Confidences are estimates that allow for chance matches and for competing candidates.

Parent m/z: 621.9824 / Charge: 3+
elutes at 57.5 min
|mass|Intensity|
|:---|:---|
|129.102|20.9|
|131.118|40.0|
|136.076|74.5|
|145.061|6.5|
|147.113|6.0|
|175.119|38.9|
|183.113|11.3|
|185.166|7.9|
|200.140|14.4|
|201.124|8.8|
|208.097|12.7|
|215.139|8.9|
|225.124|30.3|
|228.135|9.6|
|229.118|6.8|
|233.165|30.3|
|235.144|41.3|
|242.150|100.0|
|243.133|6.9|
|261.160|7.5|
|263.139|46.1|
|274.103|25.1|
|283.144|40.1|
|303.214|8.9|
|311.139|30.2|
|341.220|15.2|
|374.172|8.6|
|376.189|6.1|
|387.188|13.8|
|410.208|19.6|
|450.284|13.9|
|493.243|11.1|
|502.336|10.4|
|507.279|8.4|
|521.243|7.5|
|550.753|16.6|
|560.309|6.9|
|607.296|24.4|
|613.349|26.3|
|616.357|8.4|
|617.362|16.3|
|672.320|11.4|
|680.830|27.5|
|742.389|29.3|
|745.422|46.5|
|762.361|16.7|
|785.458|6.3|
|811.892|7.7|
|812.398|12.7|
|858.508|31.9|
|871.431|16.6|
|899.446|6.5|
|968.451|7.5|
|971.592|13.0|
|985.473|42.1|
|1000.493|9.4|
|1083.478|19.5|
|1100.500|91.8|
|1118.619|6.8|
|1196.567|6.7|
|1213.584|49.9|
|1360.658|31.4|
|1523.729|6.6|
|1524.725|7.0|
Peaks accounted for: y(1) = 175.119, y(2) = 303.214, y(3) = 450.284, y(4) = 613.349, y(5) = 742.389, y(6) = 871.431, y(7) = 985.473, y(7) 2+ = 493.243, y(8) = 1100.500, y(8) 2+ = 550.753, y(9) = 1213.584, y(9) 2+ = 607.296, y(10) = 1360.658, y(10) 2+ = 680.830, y(11) = 1523.729, y(11) 2+ = 762.361, y(12) 2+ = 811.892, b(2) = 242.150, b(3) = 341.220, y(7)-NH3 = 968.451, y(8)-NH3 = 1083.478, y(9)-NH3 = 1196.567, y(10)-NH3 2+ = 672.320, b(2)-NH3 = 225.124, QV-CO internal = 200.140, ID-CO internal = 201.124, QV internal = 228.135, ID internal = 229.118, FI-CO internal = 233.165, VY-CO internal = 235.144, FI internal = 261.160, VY internal = 263.139, YF-CO internal = 283.144, YF internal = 311.139, FID internal = 376.189, VYF internal = 410.208, Y immonium = 136.076, y(12) 2+ M+1 = 812.398, y(11) M+1 = 1524.725
Match: IQVYFIDNEEYFKR
Confidence: very high
Chemical formula: C88H126N20O25 | Calculated monoisotopic mass: 1862.9203 Da | Mass error: +2.7 ppm | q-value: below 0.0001 | Measured neutral mass: 1862.925 Da | Stretches of unproven order: I1-Q2

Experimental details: Taxon: Maribacter sp. MAR_2009_72. Sample conditions: strain: MAR_2009_72 (DSM 29384); material: cells; medium: HaHa_100V with 0.3 g/L casamino acids; treatment: galactose; dose: 2 g/L; time: harvest at OD600 0.25. Proteins were cut into peptides with trypsin. Spectra were acquired by HCD fragmentation; the instrument was Q Exactive HF.